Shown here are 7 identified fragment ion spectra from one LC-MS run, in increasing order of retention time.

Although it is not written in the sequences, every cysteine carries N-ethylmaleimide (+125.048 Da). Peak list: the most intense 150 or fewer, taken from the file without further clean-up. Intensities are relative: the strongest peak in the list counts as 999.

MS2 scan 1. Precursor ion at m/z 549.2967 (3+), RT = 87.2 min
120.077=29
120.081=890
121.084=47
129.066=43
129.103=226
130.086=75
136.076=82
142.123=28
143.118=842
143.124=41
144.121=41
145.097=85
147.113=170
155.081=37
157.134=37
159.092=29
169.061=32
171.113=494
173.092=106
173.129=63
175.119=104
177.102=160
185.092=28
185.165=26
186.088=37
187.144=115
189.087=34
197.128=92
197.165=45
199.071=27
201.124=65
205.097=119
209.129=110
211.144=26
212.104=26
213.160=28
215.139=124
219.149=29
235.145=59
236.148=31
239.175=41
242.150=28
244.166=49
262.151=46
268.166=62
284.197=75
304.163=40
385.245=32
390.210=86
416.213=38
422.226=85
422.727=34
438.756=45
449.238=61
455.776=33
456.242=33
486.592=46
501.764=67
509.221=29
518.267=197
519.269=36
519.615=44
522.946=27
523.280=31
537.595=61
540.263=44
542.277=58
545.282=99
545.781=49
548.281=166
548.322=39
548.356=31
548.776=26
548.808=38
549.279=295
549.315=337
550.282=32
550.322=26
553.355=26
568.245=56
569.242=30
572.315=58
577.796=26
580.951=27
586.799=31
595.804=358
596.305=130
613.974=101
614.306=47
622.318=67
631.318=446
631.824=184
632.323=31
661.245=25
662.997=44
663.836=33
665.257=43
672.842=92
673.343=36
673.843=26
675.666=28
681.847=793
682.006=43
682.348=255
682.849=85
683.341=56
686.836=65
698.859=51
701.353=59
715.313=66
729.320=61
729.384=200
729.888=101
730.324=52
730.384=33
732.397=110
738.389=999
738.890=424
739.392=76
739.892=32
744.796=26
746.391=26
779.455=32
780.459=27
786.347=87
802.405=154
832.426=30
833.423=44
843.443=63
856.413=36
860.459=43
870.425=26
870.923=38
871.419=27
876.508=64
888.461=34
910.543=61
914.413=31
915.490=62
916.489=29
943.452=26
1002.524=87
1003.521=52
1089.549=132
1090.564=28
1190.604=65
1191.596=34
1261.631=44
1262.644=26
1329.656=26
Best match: AVLTATSSLTERGPDK [99%]
What each peak is:
* 129.103 = y1-H2O
* 130.086 = y1-NH3
* 143.118 = a2
* 144.121 = a2 13C
* 145.097 = int(TA-CO)
* 147.113 = y1
* 155.081 = int(GP)
* 171.113 = b2
* 173.092 = int(TA)
* 173.129 = int(SL-CO)
* 185.165 = int(VL-CO)
* 187.144 = int(LT-CO)
* 189.087 = int(TS)
* 197.128 = int(LT-H2O)
* 201.124 = int(SL)
* 213.160 = int(VL)
* 215.139 = int(LT)
* 284.197 = b3
* 385.245 = b4
* 416.213 = y4
* 449.238 = y8-H2O²⁺
* 501.764 = y9²⁺
* 545.282 = y10²⁺
* 545.781 = y10²⁺ 13C
* 572.315 = y5
* 586.799 = y11-H2O²⁺
* 595.804 = y11²⁺
* 596.305 = y11²⁺ 13C
* 622.318 = y12-H2O²⁺
* 631.318 = y12²⁺
* 631.824 = y12²⁺ 13C
* 632.323 = y12²⁺ 13C2
* 672.842 = y13-H2O²⁺
* 673.343 = y13-H2O²⁺ 13C
* 673.843 = y13-H2O²⁺ 13C2
* 681.847 = y13²⁺
* 682.348 = y13²⁺ 13C
* 682.849 = y13²⁺ 13C2
* 683.341 = y6-H2O
* 701.353 = y6
* 729.384 = y14-H2O²⁺
* 729.888 = y14-H2O²⁺ 13C
* 730.384 = y14-H2O²⁺ 13C2
* 738.389 = y14²⁺
* 738.890 = y14²⁺ 13C
* 739.392 = y14²⁺ 13C2
* 739.892 = y14²⁺ 13C3
* 802.405 = y7
* 915.490 = y8
* 916.489 = y8 13C
* 1002.524 = y9
* 1003.521 = y9 13C
* 1089.549 = y10
* 1190.604 = y11
* 1261.631 = y12
* 1262.644 = y12 13C
Likely interfering peptide: KYEM[+15.9949]FAQTLQQSR (3+), giving y1 175.119, y2 262.151, y3 390.210, y4 518.267, b4 568.245, b5 715.313, y6 732.397, b6 786.347, y7 860.459, b7 914.413

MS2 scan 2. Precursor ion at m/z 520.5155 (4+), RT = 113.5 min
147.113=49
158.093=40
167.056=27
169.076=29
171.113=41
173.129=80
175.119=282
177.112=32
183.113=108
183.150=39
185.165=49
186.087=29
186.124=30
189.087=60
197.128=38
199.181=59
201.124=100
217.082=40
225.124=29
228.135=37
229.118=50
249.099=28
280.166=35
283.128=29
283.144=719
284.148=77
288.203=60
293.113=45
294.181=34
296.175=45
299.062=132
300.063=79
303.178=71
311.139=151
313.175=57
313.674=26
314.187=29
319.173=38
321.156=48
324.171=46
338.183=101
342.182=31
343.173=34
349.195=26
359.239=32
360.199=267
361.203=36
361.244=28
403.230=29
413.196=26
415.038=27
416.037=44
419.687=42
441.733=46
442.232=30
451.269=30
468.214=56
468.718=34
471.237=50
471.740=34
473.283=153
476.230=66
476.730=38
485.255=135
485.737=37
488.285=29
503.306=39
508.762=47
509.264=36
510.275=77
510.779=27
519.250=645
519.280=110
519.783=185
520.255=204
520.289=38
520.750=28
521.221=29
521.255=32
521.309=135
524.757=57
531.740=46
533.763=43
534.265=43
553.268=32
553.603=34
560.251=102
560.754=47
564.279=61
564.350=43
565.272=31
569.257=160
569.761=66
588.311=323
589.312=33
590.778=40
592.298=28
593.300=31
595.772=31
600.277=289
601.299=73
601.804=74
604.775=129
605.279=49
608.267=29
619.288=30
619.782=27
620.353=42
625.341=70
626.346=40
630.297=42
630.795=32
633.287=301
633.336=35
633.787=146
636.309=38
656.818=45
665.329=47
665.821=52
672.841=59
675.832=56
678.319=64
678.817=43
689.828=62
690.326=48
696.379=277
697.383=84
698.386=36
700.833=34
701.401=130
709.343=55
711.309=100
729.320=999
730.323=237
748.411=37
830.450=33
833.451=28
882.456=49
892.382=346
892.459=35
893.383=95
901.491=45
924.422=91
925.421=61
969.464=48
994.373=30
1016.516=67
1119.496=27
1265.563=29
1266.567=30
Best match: AYHEHIGGAGSGAGLLDIGGAR [90%]
What each peak is:
* 158.093 = y1-NH3
* 175.119 = y1
* 186.087 = int(GGA)
* 228.135 = int(IGG)
* 303.178 = y3
* 343.173 = y4-NH3
* 360.199 = y4
* 361.203 = y4 13C
* 473.283 = y5
* 531.740 = b11-H2O²⁺
* 560.251 = b12-H2O²⁺
* 560.754 = b12-H2O²⁺ 13C
* 569.257 = b12²⁺
* 569.761 = b12²⁺ 13C
* 588.311 = y6
* 589.312 = y6 13C
* 595.772 = b13-H2O²⁺
* 604.775 = b13²⁺
* 605.279 = b13²⁺ 13C
* 633.287 = b14²⁺
* 633.787 = b14²⁺ 13C
* 689.828 = b15²⁺
* 690.326 = b15²⁺ 13C
* 701.401 = y7
* 1119.496 = b12-H2O
* 1265.563 = b14
* 1266.567 = b14 13C

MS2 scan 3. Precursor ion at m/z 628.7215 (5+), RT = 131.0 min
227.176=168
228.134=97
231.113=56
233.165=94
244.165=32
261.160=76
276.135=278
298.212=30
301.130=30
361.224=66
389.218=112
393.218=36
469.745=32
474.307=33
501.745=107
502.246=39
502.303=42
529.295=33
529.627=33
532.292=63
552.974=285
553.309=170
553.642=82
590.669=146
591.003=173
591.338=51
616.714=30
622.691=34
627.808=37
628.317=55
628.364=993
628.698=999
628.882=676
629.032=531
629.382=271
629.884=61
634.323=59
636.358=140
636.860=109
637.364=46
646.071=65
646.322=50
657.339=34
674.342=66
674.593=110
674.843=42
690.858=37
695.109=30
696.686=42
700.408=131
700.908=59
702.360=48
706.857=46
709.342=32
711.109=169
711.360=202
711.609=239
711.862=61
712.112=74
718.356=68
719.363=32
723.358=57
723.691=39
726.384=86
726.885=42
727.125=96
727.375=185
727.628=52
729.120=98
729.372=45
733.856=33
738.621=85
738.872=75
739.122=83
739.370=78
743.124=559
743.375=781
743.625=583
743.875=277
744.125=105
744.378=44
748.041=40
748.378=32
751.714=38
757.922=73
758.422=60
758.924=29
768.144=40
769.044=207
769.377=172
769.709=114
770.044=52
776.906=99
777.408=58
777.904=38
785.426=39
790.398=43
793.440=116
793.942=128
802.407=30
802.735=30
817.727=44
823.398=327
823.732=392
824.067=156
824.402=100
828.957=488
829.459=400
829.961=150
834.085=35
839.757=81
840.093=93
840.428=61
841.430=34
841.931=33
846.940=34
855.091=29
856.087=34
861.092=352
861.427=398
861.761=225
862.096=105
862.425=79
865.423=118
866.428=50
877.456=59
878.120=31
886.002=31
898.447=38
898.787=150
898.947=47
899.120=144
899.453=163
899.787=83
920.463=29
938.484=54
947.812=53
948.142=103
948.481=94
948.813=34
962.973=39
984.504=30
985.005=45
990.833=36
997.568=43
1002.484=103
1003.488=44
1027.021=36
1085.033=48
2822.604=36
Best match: AVGAFILYHDKENETAIHKHFADM[+15.9949]LPR [99%]
What each peak is:
* 228.134 = b3
* 276.135 = int(GAF)
* 389.218 = int(GAFI)
* 469.745 = y8-CH4SO²⁺
* 501.745 = y8²⁺
* 502.246 = y8²⁺ 13C
* 532.292 = y4
* 634.323 = y10²⁺
* 690.858 = y11²⁺
* 718.356 = y6
* 719.363 = y6 13C
* 723.358 = y18³⁺
* 723.691 = y18³⁺ 13C
* 726.384 = y12²⁺
* 726.885 = y12²⁺ 13C
* 769.044 = y19³⁺
* 769.377 = y19³⁺ 13C
* 769.709 = y19³⁺ 13C2
* 770.044 = y19³⁺ 13C3
* 776.906 = y13²⁺
* 777.408 = y13²⁺ 13C
* 777.904 = y13²⁺ 13C2
* 823.398 = y20³⁺
* 823.732 = y20³⁺ 13C
* 824.067 = y20³⁺ 13C2
* 824.402 = y20³⁺ 13C3
* 861.092 = y21³⁺
* 861.427 = y21³⁺ 13C
* 861.761 = y21³⁺ 13C2
* 862.096 = y21³⁺ 13C3
* 865.423 = y7
* 866.428 = y7 13C
* 898.447 = y15²⁺
* 898.787 = y22³⁺
* 898.947 = y15²⁺ 13C
* 899.120 = y22³⁺ 13C
* 899.453 = y22³⁺ 13C2
* 899.787 = y22³⁺ 13C3
* 938.484 = y8-CH4SO
* 947.812 = y23³⁺
* 948.142 = y23³⁺ 13C
* 948.481 = y23³⁺ 13C2
* 948.813 = y23³⁺ 13C3
* 962.973 = y16²⁺
* 1002.484 = y8
* 1003.488 = y8 13C
* 1027.021 = y17²⁺

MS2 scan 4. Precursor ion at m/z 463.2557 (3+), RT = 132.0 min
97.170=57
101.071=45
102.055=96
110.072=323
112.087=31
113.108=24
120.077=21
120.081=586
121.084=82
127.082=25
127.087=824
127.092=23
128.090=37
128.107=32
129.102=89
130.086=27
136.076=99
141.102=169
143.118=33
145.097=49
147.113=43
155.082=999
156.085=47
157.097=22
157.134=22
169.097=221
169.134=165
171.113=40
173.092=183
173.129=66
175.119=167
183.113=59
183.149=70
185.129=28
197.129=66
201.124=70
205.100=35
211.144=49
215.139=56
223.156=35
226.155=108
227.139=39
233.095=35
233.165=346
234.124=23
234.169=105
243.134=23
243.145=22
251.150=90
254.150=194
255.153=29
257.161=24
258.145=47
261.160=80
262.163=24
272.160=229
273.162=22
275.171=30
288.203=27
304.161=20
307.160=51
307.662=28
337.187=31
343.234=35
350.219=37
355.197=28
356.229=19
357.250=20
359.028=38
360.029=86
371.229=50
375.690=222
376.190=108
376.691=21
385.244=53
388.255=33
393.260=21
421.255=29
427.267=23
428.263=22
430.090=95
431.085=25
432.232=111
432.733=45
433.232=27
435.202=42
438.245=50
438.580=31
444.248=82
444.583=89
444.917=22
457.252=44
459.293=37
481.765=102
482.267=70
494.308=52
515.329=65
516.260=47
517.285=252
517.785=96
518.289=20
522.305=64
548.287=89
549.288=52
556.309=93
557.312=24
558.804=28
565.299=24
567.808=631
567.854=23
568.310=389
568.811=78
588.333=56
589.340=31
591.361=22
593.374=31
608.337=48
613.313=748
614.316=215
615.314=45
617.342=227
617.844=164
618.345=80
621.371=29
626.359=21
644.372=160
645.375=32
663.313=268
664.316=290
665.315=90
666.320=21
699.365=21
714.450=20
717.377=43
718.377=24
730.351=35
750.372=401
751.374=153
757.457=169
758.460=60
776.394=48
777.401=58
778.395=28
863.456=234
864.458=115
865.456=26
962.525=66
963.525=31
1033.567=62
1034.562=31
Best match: GPVTAVLHPCLR [99%]
What each peak is:
* 110.072 = imm H
* 112.087 = imm R-NH3
* 127.087 = a2
* 128.090 = a2 13C
* 143.118 = int(AV-CO)
* 145.097 = int(TA-CO)
* 155.082 = b2
* 156.085 = b2 13C
* 169.134 = int(PV-CO)
* 171.113 = int(AV)
* 173.092 = int(TA)
* 173.129 = int(VT-CO)
* 175.119 = y1
* 183.113 = int(VT-H2O)
* 197.129 = int(PV)
* 201.124 = int(VT)
* 223.156 = int(LH-CO)
* 226.155 = a3
* 251.150 = int(LH)
* 254.150 = b3
* 255.153 = b3 13C
* 272.160 = int(VTA)
* 273.162 = int(VTA) 13C
* 288.203 = y2
* 307.160 = y4²⁺
* 307.662 = y4²⁺ 13C
* 337.187 = b4-H2O
* 350.219 = int(VLH)
* 355.197 = b4
* 371.229 = int(VTAV)
* 375.690 = y5²⁺
* 376.190 = y5²⁺ 13C
* 376.691 = y5²⁺ 13C2
* 385.244 = int(TAVL)
* 421.255 = int(AVLH)
* 432.232 = y6²⁺
* 432.733 = y6²⁺ 13C
* 433.232 = y6²⁺ 13C2
* 444.248 = y11³⁺
* 444.583 = y11³⁺ 13C
* 444.917 = y11³⁺ 13C2
* 457.252 = parent-H2O³⁺
* 481.765 = y7²⁺
* 482.267 = y7²⁺ 13C
* 516.260 = y3
* 517.285 = y8²⁺
* 517.785 = y8²⁺ 13C
* 518.289 = y8²⁺ 13C2
* 558.804 = y9-H2O²⁺
* 567.808 = y9²⁺
* 568.310 = y9²⁺ 13C
* 568.811 = y9²⁺ 13C2
* 608.337 = y10-H2O²⁺
* 613.313 = y4
* 614.316 = y4 13C
* 615.314 = y4 13C2
* 617.342 = y10²⁺
* 617.844 = y10²⁺ 13C
* 618.345 = y10²⁺ 13C2
* 750.372 = y5
* 751.374 = y5 13C
* 863.456 = y6
* 864.458 = y6 13C
* 865.456 = y6 13C2
* 962.525 = y7
* 963.525 = y7 13C
* 1033.567 = y8
* 1034.562 = y8 13C

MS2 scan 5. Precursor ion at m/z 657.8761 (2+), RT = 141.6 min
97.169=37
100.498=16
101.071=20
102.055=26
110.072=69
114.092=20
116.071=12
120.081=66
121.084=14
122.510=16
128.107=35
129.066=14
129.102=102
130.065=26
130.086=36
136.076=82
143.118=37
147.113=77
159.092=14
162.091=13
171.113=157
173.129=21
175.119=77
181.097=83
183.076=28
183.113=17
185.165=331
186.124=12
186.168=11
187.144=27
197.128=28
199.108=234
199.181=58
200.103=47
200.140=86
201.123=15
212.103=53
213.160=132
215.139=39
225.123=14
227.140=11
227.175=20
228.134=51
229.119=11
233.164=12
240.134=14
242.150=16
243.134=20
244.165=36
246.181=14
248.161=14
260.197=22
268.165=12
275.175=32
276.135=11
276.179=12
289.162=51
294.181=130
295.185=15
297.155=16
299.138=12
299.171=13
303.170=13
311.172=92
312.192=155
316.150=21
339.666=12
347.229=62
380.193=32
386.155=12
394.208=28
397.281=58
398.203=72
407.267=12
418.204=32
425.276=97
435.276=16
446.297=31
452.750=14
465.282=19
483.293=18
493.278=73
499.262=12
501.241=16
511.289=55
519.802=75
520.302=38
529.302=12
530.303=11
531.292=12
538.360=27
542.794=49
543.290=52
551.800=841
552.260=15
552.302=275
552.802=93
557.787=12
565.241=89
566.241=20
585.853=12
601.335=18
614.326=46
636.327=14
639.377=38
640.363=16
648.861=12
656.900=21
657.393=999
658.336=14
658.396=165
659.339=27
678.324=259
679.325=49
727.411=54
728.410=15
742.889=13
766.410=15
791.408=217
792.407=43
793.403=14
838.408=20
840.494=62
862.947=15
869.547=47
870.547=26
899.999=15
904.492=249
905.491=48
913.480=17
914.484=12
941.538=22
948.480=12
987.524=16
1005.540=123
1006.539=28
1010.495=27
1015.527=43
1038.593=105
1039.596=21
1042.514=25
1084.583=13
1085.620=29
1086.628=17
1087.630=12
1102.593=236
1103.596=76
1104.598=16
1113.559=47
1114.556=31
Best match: LVPTLIIM[+15.9949]ENR [99%]
What each peak is:
* 102.055 = imm E
* 171.113 = int(PT-CO)
* 175.119 = y1
* 181.097 = int(PT-H2O)
* 185.165 = a2
* 186.168 = a2 13C
* 187.144 = int(TL-CO)
* 197.128 = int(VP)
* 199.108 = int(PT)
* 199.181 = int(LI-CO)
* 213.160 = b2
* 215.139 = int(TL)
* 227.175 = int(LI)
* 289.162 = y2
* 294.181 = int(PTL-H2O)
* 295.185 = int(PTL-H2O) 13C
* 312.192 = int(PTL)
* 339.666 = y5²⁺
* 418.204 = y3
* 425.276 = int(PTLI)
* 452.750 = y7²⁺
* 501.241 = y4-CH4SO
* 519.802 = y9-CH4SO²⁺
* 520.302 = y9-CH4SO²⁺ 13C
* 538.360 = int(PTLII)
* 542.794 = y9-H2O²⁺
* 543.290 = y9-NH3²⁺
* 551.800 = y9²⁺
* 552.302 = y9²⁺ 13C
* 552.802 = y9²⁺ 13C2
* 565.241 = y4
* 566.241 = y4 13C
* 601.335 = y10²⁺
* 614.326 = y5-CH4SO
* 678.324 = y5
* 679.325 = y5 13C
* 727.411 = y6-CH4SO
* 728.410 = y6-CH4SO 13C
* 791.408 = y6
* 792.407 = y6 13C
* 793.403 = y6 13C2
* 840.494 = y7-CH4SO
* 904.492 = y7
* 905.491 = y7 13C
* 941.538 = y8-CH4SO
* 987.524 = y8-H2O
* 1005.540 = y8
* 1006.539 = y8 13C
* 1038.593 = y9-CH4SO
* 1039.596 = y9-CH4SO 13C
* 1084.583 = y9-H2O
* 1102.593 = y9
* 1103.596 = y9 13C
* 1104.598 = y9 13C2

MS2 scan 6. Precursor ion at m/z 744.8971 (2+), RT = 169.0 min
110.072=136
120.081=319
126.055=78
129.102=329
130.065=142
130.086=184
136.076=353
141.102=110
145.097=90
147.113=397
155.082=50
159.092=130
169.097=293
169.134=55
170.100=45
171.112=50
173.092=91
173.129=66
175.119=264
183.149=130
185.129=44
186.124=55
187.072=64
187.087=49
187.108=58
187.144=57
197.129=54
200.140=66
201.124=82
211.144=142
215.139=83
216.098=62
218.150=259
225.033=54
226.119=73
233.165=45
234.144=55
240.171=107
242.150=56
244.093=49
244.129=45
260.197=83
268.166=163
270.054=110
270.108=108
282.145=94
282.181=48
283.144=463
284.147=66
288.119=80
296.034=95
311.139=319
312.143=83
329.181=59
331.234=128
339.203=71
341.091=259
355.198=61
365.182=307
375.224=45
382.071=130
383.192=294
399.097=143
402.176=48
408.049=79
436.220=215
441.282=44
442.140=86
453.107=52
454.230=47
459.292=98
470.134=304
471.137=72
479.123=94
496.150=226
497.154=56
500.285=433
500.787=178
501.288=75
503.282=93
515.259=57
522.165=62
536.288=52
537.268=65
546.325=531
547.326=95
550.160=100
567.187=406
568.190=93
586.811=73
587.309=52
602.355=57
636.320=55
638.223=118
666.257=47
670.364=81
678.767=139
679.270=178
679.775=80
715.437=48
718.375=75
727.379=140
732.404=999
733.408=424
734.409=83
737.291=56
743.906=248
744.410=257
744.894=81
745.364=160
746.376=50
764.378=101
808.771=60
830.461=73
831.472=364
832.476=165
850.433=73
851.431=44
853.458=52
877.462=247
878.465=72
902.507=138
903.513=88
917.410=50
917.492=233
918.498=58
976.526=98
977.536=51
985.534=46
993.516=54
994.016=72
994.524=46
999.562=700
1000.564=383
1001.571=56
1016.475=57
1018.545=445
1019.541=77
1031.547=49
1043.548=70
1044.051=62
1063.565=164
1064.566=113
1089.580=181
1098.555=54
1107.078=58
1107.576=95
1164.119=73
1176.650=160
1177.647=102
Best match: QVATATSDLVQDIK [90%]
What each peak is:
* 129.102 = y1-H2O
* 130.086 = y1-NH3
* 147.113 = y1
* 200.140 = a2
* 260.197 = y2
* 282.145 = b3-NH3
* 375.224 = y3
* 383.192 = b4-NH3
* 454.230 = b5-NH3
* 503.282 = y4
* 536.288 = y10-H2O²⁺
* 586.811 = y11-H2O²⁺
* 587.309 = y11-H2O²⁺ 13C
* 602.355 = y5
* 715.437 = y6
* 830.461 = y7
* 917.492 = y8
* 918.498 = y8 13C
* 1018.545 = y9
* 1019.541 = y9 13C
* 1089.580 = y10

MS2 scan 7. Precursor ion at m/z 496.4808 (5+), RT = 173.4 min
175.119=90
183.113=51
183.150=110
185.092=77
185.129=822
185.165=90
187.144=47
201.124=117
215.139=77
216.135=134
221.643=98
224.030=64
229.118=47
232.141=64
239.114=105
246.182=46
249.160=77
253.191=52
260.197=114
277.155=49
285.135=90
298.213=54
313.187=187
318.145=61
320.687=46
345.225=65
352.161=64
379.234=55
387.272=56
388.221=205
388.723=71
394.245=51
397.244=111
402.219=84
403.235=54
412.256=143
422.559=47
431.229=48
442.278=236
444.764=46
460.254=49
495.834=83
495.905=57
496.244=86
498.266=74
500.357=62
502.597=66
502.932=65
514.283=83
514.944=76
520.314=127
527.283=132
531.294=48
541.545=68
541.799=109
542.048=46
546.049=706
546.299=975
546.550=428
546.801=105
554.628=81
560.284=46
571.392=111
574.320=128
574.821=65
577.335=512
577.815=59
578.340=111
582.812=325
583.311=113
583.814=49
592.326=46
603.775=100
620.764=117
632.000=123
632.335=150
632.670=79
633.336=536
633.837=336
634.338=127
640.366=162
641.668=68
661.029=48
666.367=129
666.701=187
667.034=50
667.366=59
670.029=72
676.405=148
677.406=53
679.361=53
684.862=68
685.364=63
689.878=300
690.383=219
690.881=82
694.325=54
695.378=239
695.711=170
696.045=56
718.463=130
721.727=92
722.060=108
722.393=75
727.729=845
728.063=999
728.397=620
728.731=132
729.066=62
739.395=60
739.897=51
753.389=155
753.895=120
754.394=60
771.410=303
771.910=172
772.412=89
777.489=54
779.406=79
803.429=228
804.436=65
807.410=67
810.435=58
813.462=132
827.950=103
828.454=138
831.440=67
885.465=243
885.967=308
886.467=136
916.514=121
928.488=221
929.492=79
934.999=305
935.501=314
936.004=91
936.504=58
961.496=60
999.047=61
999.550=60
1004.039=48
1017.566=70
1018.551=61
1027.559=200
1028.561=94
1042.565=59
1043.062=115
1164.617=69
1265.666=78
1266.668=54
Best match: IALPSKVDLYITHVDHVGPYLK [99%]
What each peak is:
* 185.092 = int(PS)
* 185.129 = b2
* 187.144 = int(IT-CO)
* 201.124 = int(DL-CO)
* 215.139 = int(IT)
* 216.135 = int(SK)
* 229.118 = int(DL)
* 239.114 = int(TH)
* 249.160 = int(LY-CO)
* 260.197 = y2
* 277.155 = int(LY)
* 298.213 = b3
* 313.187 = int(PSK)
* 318.145 = int(GPY)
* 352.161 = int(HVD)
* 412.256 = int(PSKV)
* 422.559 = y11³⁺
* 431.229 = int(GPYL)
* 460.254 = y12³⁺
* 514.283 = y9²⁺
* 520.314 = y4
* 527.283 = int(PSKVD)
* 577.335 = y5
* 578.340 = y5 13C
* 582.812 = y10²⁺
* 583.311 = y10²⁺ 13C
* 583.814 = y10²⁺ 13C2
* 633.336 = y11²⁺
* 633.837 = y11²⁺ 13C
* 634.338 = y11²⁺ 13C2
* 640.366 = int(PSKVDL)
* 666.367 = y17³⁺
* 666.701 = y17³⁺ 13C
* 667.034 = y17³⁺ 13C2
* 667.366 = y17³⁺ 13C3
* 676.405 = y6
* 677.406 = y6 13C
* 689.878 = y12²⁺
* 690.383 = y12²⁺ 13C
* 690.881 = y12²⁺ 13C2
* 695.378 = y18³⁺
* 695.711 = y18³⁺ 13C
* 696.045 = y18³⁺ 13C2
* 727.729 = y19³⁺
* 728.063 = y19³⁺ 13C
* 728.397 = y19³⁺ 13C2
* 728.731 = y19³⁺ 13C3
* 771.410 = y13²⁺
* 771.910 = y13²⁺ 13C
* 772.412 = y13²⁺ 13C2
* 813.462 = y7
* 827.950 = y14²⁺
* 828.454 = y14²⁺ 13C
* 885.465 = y15²⁺
* 885.967 = y15²⁺ 13C
* 886.467 = y15²⁺ 13C2
* 928.488 = y8
* 929.492 = y8 13C
* 934.999 = y16²⁺
* 935.501 = y16²⁺ 13C
* 936.004 = y16²⁺ 13C2
* 936.504 = y16²⁺ 13C3
* 999.047 = y17²⁺
* 999.550 = y17²⁺ 13C
* 1027.559 = y9
* 1028.561 = y9 13C
* 1042.565 = y18²⁺
* 1043.062 = y18²⁺ 13C
* 1164.617 = y10
* 1265.666 = y11
* 1266.668 = y11 13C

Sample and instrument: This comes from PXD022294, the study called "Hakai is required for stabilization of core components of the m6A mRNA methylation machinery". The material is from Drosophila melanogaster. Sample conditions: strain: S2R+; material: cells; genotype: control knockdown (lacZ dsRNA). The proteins were cleaved with trypsin. Instrument = Q Exactive Plus; fragmentation = HCD.